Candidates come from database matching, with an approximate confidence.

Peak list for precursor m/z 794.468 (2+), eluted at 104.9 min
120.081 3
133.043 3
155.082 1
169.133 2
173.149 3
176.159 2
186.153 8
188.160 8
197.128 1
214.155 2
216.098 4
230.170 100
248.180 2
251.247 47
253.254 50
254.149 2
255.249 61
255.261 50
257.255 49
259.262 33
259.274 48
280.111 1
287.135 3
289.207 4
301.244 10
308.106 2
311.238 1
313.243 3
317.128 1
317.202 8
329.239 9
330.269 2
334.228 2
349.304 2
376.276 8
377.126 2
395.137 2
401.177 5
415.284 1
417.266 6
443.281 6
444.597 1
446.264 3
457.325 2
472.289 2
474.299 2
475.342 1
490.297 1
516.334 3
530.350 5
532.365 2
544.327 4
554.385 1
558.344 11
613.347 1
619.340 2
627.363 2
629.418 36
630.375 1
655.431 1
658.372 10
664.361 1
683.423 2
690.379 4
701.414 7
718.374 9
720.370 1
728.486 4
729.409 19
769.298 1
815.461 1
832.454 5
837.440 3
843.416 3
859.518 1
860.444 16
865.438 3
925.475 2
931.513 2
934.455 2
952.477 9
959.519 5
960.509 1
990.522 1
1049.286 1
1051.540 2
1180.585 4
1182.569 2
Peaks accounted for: 230.17 is whole tag, 301.24 is a1, 329.24 is b1, 376.28 is y1, 415.28 is a2, 443.28 is b2, 475.34 is y2, 516.33 is a3, 532.37 is y3, 544.33 is b3, 629.42 is y4, 630.38 is a4, 658.37 is b4, 701.41 is a5, 728.49 is y5, 729.41 is b5, 832.45 is a6, 843.42 is b6-17, 860.44 is b6, 959.52 is b7
Matches:
1. [+229.1629]-VNTNAMVPGVK[+229.1629]: 99%
PTMs: a TMT 6/10/11-plex tag on the N-terminus and a TMT 6/10/11-plex tag on K11
Chemical formula: C64[13C]8H124N16[15N]2O19S
Theoretical neutral mass: 1586.9220 Da
Share of listed intensity explained: 33%
Bond coverage: 10 of 10
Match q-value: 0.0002

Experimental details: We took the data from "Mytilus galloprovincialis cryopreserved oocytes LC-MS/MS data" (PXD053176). The origin of the sample is Mytilus galloprovincialis. The peptides result from digestion with trypsin. The instrument in this experiment was LTQ Orbitrap Elite.